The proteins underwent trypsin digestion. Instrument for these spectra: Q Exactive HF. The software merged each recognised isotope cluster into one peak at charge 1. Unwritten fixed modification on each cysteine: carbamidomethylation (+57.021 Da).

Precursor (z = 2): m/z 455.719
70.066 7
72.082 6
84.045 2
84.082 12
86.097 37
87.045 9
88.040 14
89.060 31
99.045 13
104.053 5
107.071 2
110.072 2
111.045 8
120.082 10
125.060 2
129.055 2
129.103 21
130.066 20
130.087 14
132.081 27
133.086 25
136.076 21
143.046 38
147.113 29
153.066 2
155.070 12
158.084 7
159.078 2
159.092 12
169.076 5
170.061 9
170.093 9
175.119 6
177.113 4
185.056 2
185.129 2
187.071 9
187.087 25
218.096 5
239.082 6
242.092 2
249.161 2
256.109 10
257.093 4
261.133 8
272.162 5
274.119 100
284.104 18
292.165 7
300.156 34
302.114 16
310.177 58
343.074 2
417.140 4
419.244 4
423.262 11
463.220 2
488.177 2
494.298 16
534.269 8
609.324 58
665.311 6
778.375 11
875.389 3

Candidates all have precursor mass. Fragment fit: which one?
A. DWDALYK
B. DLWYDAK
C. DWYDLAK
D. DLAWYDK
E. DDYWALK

(A)
Matched b and y ions by option: 8 for A, 1 for B, 3 for C, 2 for D and 1 for E.

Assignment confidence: 0.99
Marked peaks:
m/z 84.082: immonium K-NH3
m/z 86.097: immonium L/I
m/z 88.040: a1
m/z 129.103: y1-H2O
m/z 130.087: y1-NH3
m/z 136.076: immonium Y
m/z 147.113: y1
m/z 159.078: int DA-CO
m/z 159.092: immonium W
m/z 185.129: int AL
m/z 187.071: int DA
m/z 274.119: a2
m/z 284.104: b2-H2O
m/z 292.165: y2-H2O
m/z 300.156: int DAL
m/z 302.114: b2
m/z 310.177: y2
m/z 417.140: b3
m/z 423.262: y3
m/z 463.220: int DALY
m/z 488.177: b4
m/z 494.298: y4
m/z 609.324: y5
m/z 778.375: y6-NH3